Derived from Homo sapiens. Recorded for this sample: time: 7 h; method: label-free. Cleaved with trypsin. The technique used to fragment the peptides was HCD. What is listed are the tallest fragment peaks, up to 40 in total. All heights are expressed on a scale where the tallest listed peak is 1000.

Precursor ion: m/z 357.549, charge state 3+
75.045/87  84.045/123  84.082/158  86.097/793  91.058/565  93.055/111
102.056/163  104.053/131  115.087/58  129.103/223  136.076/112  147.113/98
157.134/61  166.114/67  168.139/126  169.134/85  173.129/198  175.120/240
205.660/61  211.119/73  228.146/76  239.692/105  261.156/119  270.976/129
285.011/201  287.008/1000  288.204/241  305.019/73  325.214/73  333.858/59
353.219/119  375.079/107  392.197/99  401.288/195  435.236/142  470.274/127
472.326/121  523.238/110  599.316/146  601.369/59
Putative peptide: ARLEEALLR
Probability: 0.99
Next best: none in contention
Modified residues: none | Elemental formula: C46H83N15O14 | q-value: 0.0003 | Species: Homo sapiens | Stretches of unproven order: A1-R2, L3-E4
Assignments: 84.045 -> immonium E-H2O | 86.097 -> immonium L/I | 102.056 -> immonium E | 175.120 -> y1 | 211.119 -> b2-NH3 | 228.146 -> b2 | 288.204 -> y2 | 401.288 -> y3 | 470.274 -> b4 | 472.326 -> y4 | 599.316 -> b5 | 601.369 -> y5